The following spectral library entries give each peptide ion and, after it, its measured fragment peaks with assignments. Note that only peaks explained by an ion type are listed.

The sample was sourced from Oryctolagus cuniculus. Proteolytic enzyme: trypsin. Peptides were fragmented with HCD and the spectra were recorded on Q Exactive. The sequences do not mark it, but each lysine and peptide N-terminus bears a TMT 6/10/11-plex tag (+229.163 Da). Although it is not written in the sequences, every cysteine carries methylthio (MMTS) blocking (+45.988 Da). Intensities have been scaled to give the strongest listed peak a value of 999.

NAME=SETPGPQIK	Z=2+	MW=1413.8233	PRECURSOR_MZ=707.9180
226.119 / 98 = PQ internal
230.170 / 999 = tag ion
289.206 / 200 = a(1)
317.202 / 224 = b(1)
357.738 / 48 = y(4)(2+)
376.275 / 536 = y(1)
380.192 / 112 = PGPQ internal
418.250 / 221 = a(2)
446.245 / 493 = b(2)
489.359 / 181 = y(2)
493.275 / 138 = PGPQI internal
519.298 / 244 = a(3)
547.293 / 487 = b(3)
698.912 / 83 = precursor-18(2+)
701.366 / 222 = b(5)
714.470 / 173 = y(4)
771.492 / 246 = y(5)
868.542 / 568 = y(6)
898.478 / 62 = a(7)
926.480 / 75 = b(7)
969.595 / 59 = y(7)
1039.556 / 63 = b(8)
Posterior probability: 99%

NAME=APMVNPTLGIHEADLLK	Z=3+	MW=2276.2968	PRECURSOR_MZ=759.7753
110.072 / 999 = H immonium
229.100 / 151 = PM internal
230.170 / 407 = tag ion
239.114 / 112 = HE-28 internal
267.108 / 156 = HE internal
273.212 / 206 = a(1)
301.207 / 418 = b(1)
376.275 / 399 = y(1)
489.360 / 194 = y(2)
529.300 / 252 = b(3)
602.443 / 200 = y(3)
628.366 / 451 = b(4)
742.411 / 838 = b(5)
788.508 / 458 = y(5)
917.549 / 276 = y(6)
940.518 / 150 = b(7)
1110.616 / 143 = b(9)
Posterior probability: 99%

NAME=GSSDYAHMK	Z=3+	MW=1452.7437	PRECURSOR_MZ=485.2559
110.072 / 999 = H immonium
136.076 / 310 = Y immonium
181.108 / 26 = AH-28 internal
209.103 / 33 = AH internal
230.170 / 171 = tag ion
241.112 / 27 = HM-28 internal
269.107 / 45 = HM internal
322.691 / 110 = y(3)(2+)
358.209 / 16 = y(4)(2+)
376.275 / 204 = y(1)
433.263 / 14 = a(3)
461.256 / 22 = b(3)
507.316 / 412 = y(2)
575.279 / 19 = y(8)-18(2+)
576.282 / 508 = b(4)
644.375 / 80 = y(3)
711.350 / 49 = a(5)
739.344 / 166 = b(5)
782.389 / 58 = a(6)
810.383 / 114 = b(6)
Posterior probability: 99%